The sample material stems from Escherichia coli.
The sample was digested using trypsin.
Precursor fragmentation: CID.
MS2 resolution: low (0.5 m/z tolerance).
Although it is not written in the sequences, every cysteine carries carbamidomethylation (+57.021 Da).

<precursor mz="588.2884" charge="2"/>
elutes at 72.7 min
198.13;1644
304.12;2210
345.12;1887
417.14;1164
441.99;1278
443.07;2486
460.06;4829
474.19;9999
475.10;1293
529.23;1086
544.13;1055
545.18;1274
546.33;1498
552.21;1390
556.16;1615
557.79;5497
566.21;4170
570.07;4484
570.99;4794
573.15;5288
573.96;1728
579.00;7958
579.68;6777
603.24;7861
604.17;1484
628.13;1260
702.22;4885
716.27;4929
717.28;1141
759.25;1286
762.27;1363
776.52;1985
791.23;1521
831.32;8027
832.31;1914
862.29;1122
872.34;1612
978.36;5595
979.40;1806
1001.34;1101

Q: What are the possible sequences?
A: [+26.0157]-GNFDLEGLER
Estimated probability: 85%
Runners-up: nothing close

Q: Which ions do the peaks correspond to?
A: 304.12 (y2), 417.14 (y3), 474.19 (y4), 603.24 (y5), 716.27 (y6), 831.32 (y7), 978.36 (y8), 198.13 (b2), 345.12 (b3), 460.06 (b4), 573.15 (b5), 702.22 (b6), 759.25 (b7), 872.34 (b8), 1001.34 (b9), 443.07 (b4-NH3), 556.16 (b5-NH3), 545.18 (a5), 579.00 (precursor-H2O 2+), 475.10 (y4 isotope), 573.96 (b5 isotope), 604.17 (y5 isotope), 717.28 (y6 isotope), 832.31 (y7 isotope), 979.40 (y8 isotope)

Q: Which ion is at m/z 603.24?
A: At m/z 603.24 the ion is y5, which denotes the last 5 residues (EGLER), charge 1+.

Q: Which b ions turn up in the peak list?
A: b2, b3, b4, b5, b6, b7, b8 and b9.

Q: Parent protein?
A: Tryptophanase (tnaA, Q8XB34), residues 169 to 178.